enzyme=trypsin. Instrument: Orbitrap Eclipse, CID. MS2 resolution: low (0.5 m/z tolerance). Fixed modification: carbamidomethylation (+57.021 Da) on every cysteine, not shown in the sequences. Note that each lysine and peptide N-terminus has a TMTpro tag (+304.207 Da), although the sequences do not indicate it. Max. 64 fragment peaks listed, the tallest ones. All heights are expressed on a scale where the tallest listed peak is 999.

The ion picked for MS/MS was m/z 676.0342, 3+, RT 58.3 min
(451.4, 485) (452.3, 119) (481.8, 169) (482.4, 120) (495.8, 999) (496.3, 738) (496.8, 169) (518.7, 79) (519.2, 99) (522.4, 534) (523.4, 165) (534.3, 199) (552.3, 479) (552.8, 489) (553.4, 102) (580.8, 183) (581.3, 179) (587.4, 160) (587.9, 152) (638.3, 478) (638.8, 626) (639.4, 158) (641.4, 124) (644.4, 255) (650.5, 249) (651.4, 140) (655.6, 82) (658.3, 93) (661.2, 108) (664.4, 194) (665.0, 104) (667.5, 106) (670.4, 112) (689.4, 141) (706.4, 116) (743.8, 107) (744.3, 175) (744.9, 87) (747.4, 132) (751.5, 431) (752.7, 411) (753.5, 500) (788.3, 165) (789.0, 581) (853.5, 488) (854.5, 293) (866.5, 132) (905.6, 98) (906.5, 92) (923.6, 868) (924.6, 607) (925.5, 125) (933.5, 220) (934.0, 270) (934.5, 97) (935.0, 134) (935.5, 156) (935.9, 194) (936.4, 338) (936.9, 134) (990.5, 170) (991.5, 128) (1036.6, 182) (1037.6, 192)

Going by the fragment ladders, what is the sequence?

The precursor at m/z 676.0342 with charge 3+ has a neutral mass of 2025.081 Da.

Here is the y series, read from the C-terminus and starting from water plus a proton (19.018):
y1 451.4: +432.4 = K(+304.21)
y2 522.4: +71.0 = A
y3 650.5: +128.1 = Q
y4 751.5: +101.0 = T
y5 866.5: +115.0 = D
y6 923.6: +57.1 = G
y7 1036.6: +113.0 = L/I
From the last y ion to the intact peptide (MH+): 989.5 = a gap, not read here

b ladder as read from the N-terminus, with a proton (1.007) as the base:
b2 534.3: +533.3 = a gap consistent with D + N, or Q + T, after taking off the terminal +304.21
b4 706.4: +172.1 = a gap consistent with A + T, or D + G
b5 853.5: +147.1 = F
b6 990.5: +137.0 = H

The steps fix [533.3][172.1]FHLGDTQAK, where a mass stands for residues that they leave open. Leu and Ile weigh the same, so both are written L.

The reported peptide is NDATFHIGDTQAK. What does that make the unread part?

(tmtpro)-ND weighs 533.277, for the gap of 533.3.
AT weighs 172.085, for the gap of 172.1.
The whole peptide comes to 2025.078 Da, against 2025.081 measured.

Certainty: 0.99
Assigned peaks: b(6)++ (495.8), y(6) (923.6), y(6) isotope (924.6), y(2) (522.4), b(5) (853.5), y(1) (451.4), b(7)++ (552.3), b(9)++ (638.3), y(4) (751.5), b(5) isotope (854.5), y(3) (650.5), b(2) (534.3), b(8)++ (580.8), y(7) (1036.6), b(6) (990.5), y(2) isotope (523.4), b(12)++ (788.3), y(8)++ or b(3)-H2O (587.4), y(3) isotope (651.4), y(11)++ (747.4), y(5) (866.5), b(6) isotope (991.5), y(1) isotope (452.3), b(4) (706.4), parent-H2O+++ (670.4), y(9)++ (661.2), y(7)++ (518.7)